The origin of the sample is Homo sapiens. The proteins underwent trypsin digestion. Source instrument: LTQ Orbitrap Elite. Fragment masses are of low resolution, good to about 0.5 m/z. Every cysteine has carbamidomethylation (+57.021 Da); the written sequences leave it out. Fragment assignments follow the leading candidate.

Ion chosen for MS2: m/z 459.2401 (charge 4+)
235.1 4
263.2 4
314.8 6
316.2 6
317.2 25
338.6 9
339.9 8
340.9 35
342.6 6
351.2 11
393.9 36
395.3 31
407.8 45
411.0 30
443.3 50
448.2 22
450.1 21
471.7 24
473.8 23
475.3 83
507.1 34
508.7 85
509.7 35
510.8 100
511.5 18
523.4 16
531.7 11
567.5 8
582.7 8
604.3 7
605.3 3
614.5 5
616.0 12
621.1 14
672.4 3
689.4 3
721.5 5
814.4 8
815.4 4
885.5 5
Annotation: y8(3+) 317.2, y9(3+) 340.9, b6(2+) 351.2, y7(2+) 395.3, b7(2+) 407.8, y11(3+) 411.0, b8(2+) 443.3, y8(2+) 475.3, y9(2+) 510.8, b9(2+) 523.4, y10(2+) 567.5, b5 604.3, b5 iso1 605.3, y11(2+) 616.0, b7 814.4, b7 iso1 815.4, b8 885.5
Candidates:
#1 TTHYTPLACGSNPLK[Label:13C(6)15N(2)]R[Label:13C(6)15N(4)]: probable, 90%
Mods: a heavy SILAC label on K15 and a heavy SILAC label on R16
Monoisotopic mass: 1832.9322 Da
Mass error: -0.5 ppm
Source protein: H/ACA ribonucleoprotein complex subunit DKC1 (DKC1, O60832)
Residues: 66-81
Taxon: Homo sapiens
Neutral mass: 1832.931 Da
Residues the ladder does not order: T1-T5, G10-R16